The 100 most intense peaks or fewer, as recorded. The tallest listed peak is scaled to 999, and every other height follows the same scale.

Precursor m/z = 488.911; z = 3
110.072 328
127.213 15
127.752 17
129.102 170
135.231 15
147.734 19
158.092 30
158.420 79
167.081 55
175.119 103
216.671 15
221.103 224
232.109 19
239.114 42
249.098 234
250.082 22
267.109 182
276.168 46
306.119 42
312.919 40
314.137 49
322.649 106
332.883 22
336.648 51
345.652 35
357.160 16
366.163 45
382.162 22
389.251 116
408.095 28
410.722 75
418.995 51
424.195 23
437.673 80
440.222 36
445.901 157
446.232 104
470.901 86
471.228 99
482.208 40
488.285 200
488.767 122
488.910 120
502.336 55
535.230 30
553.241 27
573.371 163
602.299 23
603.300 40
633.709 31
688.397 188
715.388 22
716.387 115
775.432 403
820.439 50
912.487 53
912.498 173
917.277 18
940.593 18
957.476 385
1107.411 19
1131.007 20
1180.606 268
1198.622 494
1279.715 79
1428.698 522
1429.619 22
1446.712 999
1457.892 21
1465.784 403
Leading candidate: EHGTQHSDAILTR
Probability correct: 99%
Other contenders: nothing close
Intensity explained: 39%
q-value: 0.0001
From protein: Gamma-glutamyl phosphate reductase (proA, Q8X7N4)
Protein positions: 335-347
Taxon: Escherichia coli
Residues the ladder does not order: E1-H2, G3-Q5
Peaks accounted for: 1198.622 y11, 775.432 y7, 110.072 imm H, 1180.606 y11-H2O, 249.098 b2-H2O, 688.397 y6, 267.109 b2, 573.371 y5, 488.910 p^3+, 389.251 y3, 175.119 y1, 437.673 b8-H2O^2+, 502.336 y4, 912.487 y8, 336.648 b6-H2O^2+, 276.168 y2, 306.119 b3-H2O, 239.114 a2, 345.652 b6^2+, 158.092 y1-NH3, 535.230 b5-H2O, 553.241 b5, 424.195 internal HGTQ

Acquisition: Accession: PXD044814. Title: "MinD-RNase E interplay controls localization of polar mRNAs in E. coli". The analysed material came from Escherichia coli. The study asks which proteins localize E. coli mRNAs to the cell poles. Polar transcripts tagged with MS2 binding sites, or an untagged binding-site control, were expressed in a minicell-producing strain. Proteins bound to MS2-GFP were pulled down from purified minicells with anti-GFP and identified by LC-MS/MS. Sample details: strain: chi1488 (minicell-producing); material: minicells (cell poles); extract: anti-GFP pull-down of MS2-GFP-bound RNA, on-bead tryptic digest. enzyme=trypsin. For these measurements the instrument was Q Exactive Plus. Fragment peaks have been charge-reduced to 1+ wherever their charge could be determined.